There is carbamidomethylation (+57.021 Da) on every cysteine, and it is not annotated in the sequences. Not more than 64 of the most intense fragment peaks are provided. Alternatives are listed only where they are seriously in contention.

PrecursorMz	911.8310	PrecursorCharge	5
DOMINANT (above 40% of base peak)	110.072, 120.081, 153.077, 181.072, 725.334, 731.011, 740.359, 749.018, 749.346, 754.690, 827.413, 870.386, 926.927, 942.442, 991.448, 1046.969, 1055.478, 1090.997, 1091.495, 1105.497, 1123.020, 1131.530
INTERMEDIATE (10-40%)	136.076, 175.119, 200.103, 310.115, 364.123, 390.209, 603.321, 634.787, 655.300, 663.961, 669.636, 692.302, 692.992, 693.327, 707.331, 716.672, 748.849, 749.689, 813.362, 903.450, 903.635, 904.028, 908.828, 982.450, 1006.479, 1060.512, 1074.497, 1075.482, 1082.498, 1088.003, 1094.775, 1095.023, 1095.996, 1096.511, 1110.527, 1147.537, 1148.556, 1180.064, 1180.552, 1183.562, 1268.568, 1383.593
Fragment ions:
ion	m/z
imm H	110.072
imm F	120.081
imm Y	136.076
a1	153.077
y1	175.119
b1	181.072
int. AQ	200.103
b2	310.115
y3	390.209
y5	603.321
y10^2	634.787
b17^3	669.636
y11^2	692.302
b18^3	707.331
b19^3	731.011
y12^2	748.849
b20^3	754.690
y13^2	813.362
y7	827.413
y14^2	870.386
y15^2	926.927
y8	942.442
y16-18^2	982.450
y16^2	991.448
y17-17^2	1046.969
y17^2	1055.478
y18^2	1090.997
y18^2 isotope	1091.495
y9	1105.497
b20-17^2	1123.020
b20^2	1131.530
y19^2	1147.537
y10	1268.568
y11	1383.593
Hits:
1. [Carbamyl]-HEAFESDLAAHQDRVEQIAAIAQELNELDYYDSHNVNTR (prob. 99%)
Mods: carbamylation on the N-terminus
Monoisotopic mass: 4554.1072 Da
Precursor error: +2.5 ppm
Explained intensity: 61%
Protein: Alpha-actinin-4 (ACTN4, O43707)
Measured neutral mass: 4554.119 Da

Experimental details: The sample analysed here came from Homo sapiens. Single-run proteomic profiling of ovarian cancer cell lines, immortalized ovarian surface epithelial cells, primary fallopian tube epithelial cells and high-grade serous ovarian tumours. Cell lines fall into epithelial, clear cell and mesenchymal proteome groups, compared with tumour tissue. Conditions of this sample: material: cell line; strain: KURAMOCHI. Digest: trypsin. Note that fragmentation was by HCD.